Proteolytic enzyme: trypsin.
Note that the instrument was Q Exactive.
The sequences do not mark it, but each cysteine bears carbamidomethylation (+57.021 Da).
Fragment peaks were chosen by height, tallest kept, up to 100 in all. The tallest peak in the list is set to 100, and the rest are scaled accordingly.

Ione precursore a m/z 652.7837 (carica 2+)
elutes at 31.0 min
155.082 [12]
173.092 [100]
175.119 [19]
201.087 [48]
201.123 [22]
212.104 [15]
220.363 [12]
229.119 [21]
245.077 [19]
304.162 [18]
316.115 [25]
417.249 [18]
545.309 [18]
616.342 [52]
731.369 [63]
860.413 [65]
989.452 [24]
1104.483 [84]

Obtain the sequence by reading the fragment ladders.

The precursor ion (m/z 652.7837, charge 2+) has a neutral mass of 1303.553 Da.

y series, read from the C-terminus, beginning at water plus a proton (19.018):
y1 175.119: +156.101 = R
y2 304.162: +129.043 = E
y3 417.249: +113.087 = L/I
y4 545.309: +128.060 = Q
y5 616.342: +71.033 = A
y6 731.369: +115.027 = D
y7 860.413: +129.044 = E
y8 989.452: +129.039 = E
y9 1104.483: +115.031 = D
What is left from the last y ion to MH+: 200.08 = a gap that may be A + E (this step gives no order)

b series, read from the N-terminus, beginning at a proton (1.007):
b2 201.087: +200.080 = a gap that may be A + E (this step gives no order)
b3 316.115: +115.028 = D

Sequence with mass gaps: [200.080]DEEDAQLER. Any L could be I.

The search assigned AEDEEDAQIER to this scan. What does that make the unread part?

200.080: AE, 200.080 by calculation
Calculated mass 1303.553 Da; observed 1303.553 Da.

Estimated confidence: very strong, 99%
Peaks accounted for: 173.092 [a2], 175.119 [y1], 201.087 [b2], 245.077 [internal ED], 304.162 [y2], 316.115 [b3], 417.249 [y3], 545.309 [y4], 616.342 [y5], 731.369 [y6], 860.413 [y7], 989.452 [y8], 1104.483 [y9]